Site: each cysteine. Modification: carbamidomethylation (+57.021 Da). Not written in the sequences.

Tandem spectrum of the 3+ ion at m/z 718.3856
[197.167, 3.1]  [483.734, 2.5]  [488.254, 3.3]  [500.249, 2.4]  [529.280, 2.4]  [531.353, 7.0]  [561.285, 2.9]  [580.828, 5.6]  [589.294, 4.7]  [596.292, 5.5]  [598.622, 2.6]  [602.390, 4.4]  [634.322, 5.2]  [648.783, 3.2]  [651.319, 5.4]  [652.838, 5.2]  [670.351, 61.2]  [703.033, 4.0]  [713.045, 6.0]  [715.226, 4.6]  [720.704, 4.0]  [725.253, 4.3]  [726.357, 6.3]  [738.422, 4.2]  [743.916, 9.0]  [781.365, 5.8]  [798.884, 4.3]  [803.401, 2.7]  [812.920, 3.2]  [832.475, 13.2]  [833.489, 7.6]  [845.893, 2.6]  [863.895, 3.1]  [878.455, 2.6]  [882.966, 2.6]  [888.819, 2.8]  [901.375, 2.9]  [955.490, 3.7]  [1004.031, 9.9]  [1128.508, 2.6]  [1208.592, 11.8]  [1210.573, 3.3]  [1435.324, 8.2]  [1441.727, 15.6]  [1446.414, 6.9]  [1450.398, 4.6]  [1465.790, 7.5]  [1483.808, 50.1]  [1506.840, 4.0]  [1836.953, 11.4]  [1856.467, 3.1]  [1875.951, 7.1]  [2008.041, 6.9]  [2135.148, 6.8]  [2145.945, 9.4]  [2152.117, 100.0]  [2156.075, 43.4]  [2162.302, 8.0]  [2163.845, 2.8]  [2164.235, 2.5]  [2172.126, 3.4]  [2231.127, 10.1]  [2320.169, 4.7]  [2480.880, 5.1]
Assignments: b9-H2O^2+ at 488.254, b4 at 500.249, y4 at 531.353, b10^2+ at 561.285, y10^2+ at 580.828, b11-NH3^2+ at 596.292, y5 at 602.390, b12-NH3^2+ at 652.838, b6 at 670.351, b15-NH3^2+ at 803.401, y7 at 832.475, b18^2+ at 1004.031, b11 at 1208.592, y13-H2O at 1465.790, y13 at 1483.808, b16 at 1836.953
Best candidate: DREVGIPPEQSLETAK[+86.0368]AVK
Reliability: likely, 75%
Alternatives: DREVGIPPEQSLETAKAVK[+86.0368] (unlikely, 10%)
Protein: Actin-related protein 3 (Actr3, Q99JY9)
Position in protein: 210-228
Observed mass: 2152.135 Da

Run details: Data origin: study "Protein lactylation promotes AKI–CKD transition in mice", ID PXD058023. The sample analysed here came from Mus musculus. The protease here was trypsin. Spectra were acquired on timsTOF Pro. Note that fragments of known charge are reported as if singly charged.